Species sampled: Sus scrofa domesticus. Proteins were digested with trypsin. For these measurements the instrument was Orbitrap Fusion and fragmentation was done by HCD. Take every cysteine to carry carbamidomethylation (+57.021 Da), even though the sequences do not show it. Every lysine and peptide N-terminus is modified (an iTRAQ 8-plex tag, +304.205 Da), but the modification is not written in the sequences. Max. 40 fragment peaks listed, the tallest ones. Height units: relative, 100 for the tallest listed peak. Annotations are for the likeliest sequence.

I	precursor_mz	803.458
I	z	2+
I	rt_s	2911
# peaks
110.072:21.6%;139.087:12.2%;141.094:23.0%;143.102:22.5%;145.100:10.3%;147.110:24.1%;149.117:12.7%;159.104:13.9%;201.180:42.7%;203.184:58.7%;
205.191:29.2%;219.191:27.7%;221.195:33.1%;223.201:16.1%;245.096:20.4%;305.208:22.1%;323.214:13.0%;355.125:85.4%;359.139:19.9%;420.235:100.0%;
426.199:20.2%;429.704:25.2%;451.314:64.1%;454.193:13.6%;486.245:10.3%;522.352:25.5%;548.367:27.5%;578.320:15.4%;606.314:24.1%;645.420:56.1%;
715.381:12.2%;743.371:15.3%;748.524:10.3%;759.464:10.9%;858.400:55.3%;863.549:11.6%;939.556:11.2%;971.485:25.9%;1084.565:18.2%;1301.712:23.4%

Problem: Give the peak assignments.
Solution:
451.314 → y1 +K
522.352 → y2 +A
748.524 → y4 +LI
863.549 → y5 +D
420.235 → b1 +D
606.314 → b2 +W
743.371 → b3 +H
858.400 → b4 +D
429.704 → b4^2+
971.485 → b5 +L
486.245 → b5^2+
1084.565 → b6 +I
578.320 → a2
715.381 → a3
110.072 → immonium H
305.208 → tag ion

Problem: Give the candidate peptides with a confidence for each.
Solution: DWHDLIAK
Estimated probability: 99%
Other contenders: none in contention

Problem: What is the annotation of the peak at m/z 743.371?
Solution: The m/z 743.371 peak is b3, meaning the first 3 residues (DWH), charge 1+.

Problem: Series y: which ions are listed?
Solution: y1, y2, y4 and y5.

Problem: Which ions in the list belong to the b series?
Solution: b1, b2, b3, b4, b5 and b6.